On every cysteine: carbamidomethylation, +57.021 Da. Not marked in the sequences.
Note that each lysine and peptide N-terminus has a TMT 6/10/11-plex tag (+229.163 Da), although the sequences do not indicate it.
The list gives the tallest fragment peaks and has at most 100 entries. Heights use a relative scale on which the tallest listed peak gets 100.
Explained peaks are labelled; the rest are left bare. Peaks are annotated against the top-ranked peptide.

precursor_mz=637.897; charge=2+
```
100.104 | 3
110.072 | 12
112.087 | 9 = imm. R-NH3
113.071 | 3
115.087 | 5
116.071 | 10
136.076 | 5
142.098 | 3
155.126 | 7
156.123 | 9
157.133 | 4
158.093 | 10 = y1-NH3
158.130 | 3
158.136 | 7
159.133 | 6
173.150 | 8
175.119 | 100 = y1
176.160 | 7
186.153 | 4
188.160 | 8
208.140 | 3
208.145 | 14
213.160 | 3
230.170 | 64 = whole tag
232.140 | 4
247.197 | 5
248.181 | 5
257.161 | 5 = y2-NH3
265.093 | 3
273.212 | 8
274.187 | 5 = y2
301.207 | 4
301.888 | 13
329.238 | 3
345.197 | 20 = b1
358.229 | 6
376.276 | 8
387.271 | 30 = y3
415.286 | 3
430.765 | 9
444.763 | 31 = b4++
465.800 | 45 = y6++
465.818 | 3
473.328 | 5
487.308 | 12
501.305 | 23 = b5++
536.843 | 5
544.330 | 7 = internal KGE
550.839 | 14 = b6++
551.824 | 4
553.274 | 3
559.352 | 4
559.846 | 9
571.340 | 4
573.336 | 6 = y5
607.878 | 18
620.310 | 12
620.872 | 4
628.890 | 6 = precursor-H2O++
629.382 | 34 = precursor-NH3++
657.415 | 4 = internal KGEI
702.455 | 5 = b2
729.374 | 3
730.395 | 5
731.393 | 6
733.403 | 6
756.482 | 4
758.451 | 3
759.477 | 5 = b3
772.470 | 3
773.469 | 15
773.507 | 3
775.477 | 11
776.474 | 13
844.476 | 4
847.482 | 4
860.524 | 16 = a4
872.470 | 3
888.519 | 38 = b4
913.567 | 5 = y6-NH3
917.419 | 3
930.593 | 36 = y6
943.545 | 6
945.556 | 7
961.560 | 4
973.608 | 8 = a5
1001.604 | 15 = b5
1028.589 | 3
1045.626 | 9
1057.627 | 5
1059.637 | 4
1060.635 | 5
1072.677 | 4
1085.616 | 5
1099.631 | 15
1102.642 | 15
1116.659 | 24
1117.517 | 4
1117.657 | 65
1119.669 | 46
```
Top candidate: DKGEIVR 95%
Cleavages seen: 6 of 6
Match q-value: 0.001
Observed mass: 1273.779 Da
Order taken from the database: none

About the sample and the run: Sample species: Mus musculus. Conditions of this sample: material: heart; mixed conditions: sexes and strains or genotypes in one TMT set; fraction: 3. Digestion was done with trypsin. For these measurements the instrument was Q Exactive HF and fragmentation was done by HCD.